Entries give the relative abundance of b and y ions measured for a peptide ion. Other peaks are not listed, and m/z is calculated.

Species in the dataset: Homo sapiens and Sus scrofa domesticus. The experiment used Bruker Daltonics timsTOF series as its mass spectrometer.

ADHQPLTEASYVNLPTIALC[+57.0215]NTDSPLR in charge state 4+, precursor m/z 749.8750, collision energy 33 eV
<peaks>
385.256: 650 "y3+"
472.288: 767 "y4+"
481.722: 1000 "y8++"
587.315: 787 "y5+"
770.376: 495 "b14++"
962.436: 340 "y8+"
963.453: 184 "b9+"
1075.520: 184 "y9+"
1146.557: 359 "y10+"
</peaks>

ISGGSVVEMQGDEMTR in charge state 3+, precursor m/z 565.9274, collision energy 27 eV
<peaks>
501.267: 636 "b6+"
536.250: 545 "y4+"
651.277: 523 "y5+"
691.308: 693 "y12++"
708.298: 500 "y6+"
729.378: 568 "b8+"
836.357: 875 "y7+"
860.418: 636 "b9+"
967.397: 102 "y8+"
1096.440: 1000 "y9+"
</peaks>

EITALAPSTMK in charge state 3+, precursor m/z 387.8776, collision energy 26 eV
<peaks>
243.134: 729 "b2+"
278.153: 436 "y2+"
344.182: 557 "b3+"
379.201: 814 "y3+"
415.219: 407 "b4+"
466.233: 979 "y4+"
563.286: 1000 "y5+"
599.340: 336 "b6+"
634.323: 550 "y6+"
747.407: 350 "y7+"
</peaks>

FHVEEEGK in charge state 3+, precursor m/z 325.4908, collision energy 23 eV
<peaks>
285.135: 1000 "b2+"
333.177: 380 "y3+"
384.203: 359 "b3+"
414.198: 565 "y7++"
462.219: 272 "y4+"
513.246: 304 "b4+"
690.330: 185 "y6+"
</peaks>

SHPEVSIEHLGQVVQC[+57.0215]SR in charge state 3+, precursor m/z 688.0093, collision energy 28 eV
<peaks>
225.098: 515 "b2+"
451.194: 427 "b4+"
508.743: 602 "b9++"
593.796: 922 "b11++"
656.825: 874 "y11++"
657.826: 505 "b12++"
806.417: 864 "y14++"
876.436: 126 "y7+"
919.465: 1000 "y16++"
933.457: 233 "y8+"
</peaks>

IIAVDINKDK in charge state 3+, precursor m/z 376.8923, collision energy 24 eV
<peaks>
262.140: 571 "y2+"
298.213: 205 "b3+"
366.698: 640 "y6++"
390.235: 578 "y3+"
416.232: 541 "y7++"
451.751: 416 "y8++"
504.278: 404 "y4+"
512.308: 404 "b5+"
617.362: 541 "y5+"
732.389: 1000 "y6+"
831.457: 460 "y7+"
902.494: 304 "y8+"
</peaks>

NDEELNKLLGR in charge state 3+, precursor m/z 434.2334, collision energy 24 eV
<peaks>
232.140: 262 "y2+"
345.224: 442 "y3+"
350.727: 348 "y6++"
359.120: 292 "b3+"
407.269: 523 "y7++"
458.309: 1000 "y4+"
471.790: 571 "y8++"
536.311: 520 "y9++"
586.404: 271 "y5+"
593.825: 361 "y10++"
700.446: 412 "y6+"
813.531: 99 "y7+"
942.573: 137 "y8+"
</peaks>

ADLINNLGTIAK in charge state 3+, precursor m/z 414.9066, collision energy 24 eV
<peaks>
331.234: 571 "y3+"
413.239: 857 "b4+"
432.282: 583 "y4+"
489.303: 901 "y5+"
527.282: 1000 "b5+"
602.387: 989 "y6+"
641.325: 681 "b6+"
716.430: 681 "y7+"
</peaks>

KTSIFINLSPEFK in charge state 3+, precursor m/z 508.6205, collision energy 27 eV
<peaks>
294.181: 888 "y2+"
423.224: 303 "y3+"
430.266: 809 "b4+"
520.277: 528 "y4+"
577.334: 1000 "b5+"
607.309: 517 "y5+"
690.419: 303 "b6+"
720.393: 1000 "y6+"
804.461: 798 "b7+"
834.436: 730 "y7+"
947.520: 449 "y8+"
</peaks>

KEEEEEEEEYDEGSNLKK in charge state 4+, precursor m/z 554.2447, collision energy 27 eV
<peaks>
387.187: 328 "b3+"
502.335: 403 "y4+"
516.230: 319 "b4+"
527.264: 504 "y9++"
589.367: 361 "y5+"
591.786: 395 "y10++"
645.273: 1000 "b5+"
646.388: 328 "y6+"
656.307: 647 "y11++"
720.828: 420 "y12++"
774.315: 84 "b6+"
775.431: 504 "y7+"
890.458: 445 "y8+"
903.358: 353 "b7+"
1053.521: 319 "y9+"
</peaks>

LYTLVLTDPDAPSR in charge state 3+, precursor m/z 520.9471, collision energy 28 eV
<peaks>
277.155: 372 "b2+"
321.664: 538 "y6++"
359.204: 161 "y3+"
378.202: 201 "b3+"
430.241: 1000 "y4+"
491.286: 427 "b4+"
545.268: 518 "y5+"
590.355: 312 "b5+"
642.321: 513 "y6+"
703.439: 362 "b6+"
757.348: 362 "y7+"
858.395: 317 "y8+"
971.479: 281 "y9+"
</peaks>